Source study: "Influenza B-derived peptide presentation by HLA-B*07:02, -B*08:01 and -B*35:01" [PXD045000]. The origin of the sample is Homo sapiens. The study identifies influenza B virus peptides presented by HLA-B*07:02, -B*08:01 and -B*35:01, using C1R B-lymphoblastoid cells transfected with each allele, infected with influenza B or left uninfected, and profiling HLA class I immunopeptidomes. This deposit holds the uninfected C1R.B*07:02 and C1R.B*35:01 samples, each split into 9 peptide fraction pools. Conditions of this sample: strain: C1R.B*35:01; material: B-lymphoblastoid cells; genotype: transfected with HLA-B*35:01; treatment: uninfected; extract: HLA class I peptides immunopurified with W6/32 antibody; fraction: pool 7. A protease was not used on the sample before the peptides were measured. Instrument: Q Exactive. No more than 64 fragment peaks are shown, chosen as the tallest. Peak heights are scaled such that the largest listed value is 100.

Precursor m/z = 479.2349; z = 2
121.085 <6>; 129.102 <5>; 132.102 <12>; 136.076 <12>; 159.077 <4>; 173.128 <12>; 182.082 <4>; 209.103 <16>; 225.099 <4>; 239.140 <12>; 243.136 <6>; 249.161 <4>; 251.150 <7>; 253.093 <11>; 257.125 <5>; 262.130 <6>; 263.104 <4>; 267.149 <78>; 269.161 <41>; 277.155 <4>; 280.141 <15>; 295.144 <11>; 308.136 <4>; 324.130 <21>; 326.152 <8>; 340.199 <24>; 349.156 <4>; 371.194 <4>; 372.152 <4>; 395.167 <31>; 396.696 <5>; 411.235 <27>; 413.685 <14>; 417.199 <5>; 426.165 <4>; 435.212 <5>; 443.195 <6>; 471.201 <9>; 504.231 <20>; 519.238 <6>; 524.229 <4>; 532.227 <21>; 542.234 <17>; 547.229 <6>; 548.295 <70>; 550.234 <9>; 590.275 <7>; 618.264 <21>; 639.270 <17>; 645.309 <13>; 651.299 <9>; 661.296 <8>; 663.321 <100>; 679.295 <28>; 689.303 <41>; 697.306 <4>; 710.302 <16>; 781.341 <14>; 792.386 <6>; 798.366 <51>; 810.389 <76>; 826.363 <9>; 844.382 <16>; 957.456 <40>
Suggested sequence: FFDHAAHL, 0.99
Mods: none | Chemical formula: C46H60N12O11 | Bond coverage: 7 of 7 | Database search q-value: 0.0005 | From protein: Presenilin-associated rhomboid-like protein, mitochondrial (PARL, Q9H300) | Precursor neutral mass: 956.455 Da | Residues the ladder does not order: none
Peak assignments: y1 = 132.102 | int HA = 209.103 | int DH-28 = 225.099 | y2-18 = 251.150 | int DH = 253.093 | int FD = 263.104 | a2 = 267.149 | y2 = 269.161 | int HAA = 280.141 | b2 = 295.144 | int DHA = 324.130 | y3 = 340.199 | int DHAA = 395.167 | y7-18^2 = 396.696 | y4 = 411.235 | b7^2 = 413.685 | int HAAH = 417.199 | int FDHA = 471.201 | a4 = 519.238 | b4 = 547.229 | y5 = 548.295 | a5 = 590.275 | b5 = 618.264 | y6-18 = 645.309 | y6 = 663.321 | b6 = 689.303 | y7-18 = 792.386 | a7 = 798.366 | y7 = 810.389 | b7 = 826.363 | precursor = 957.456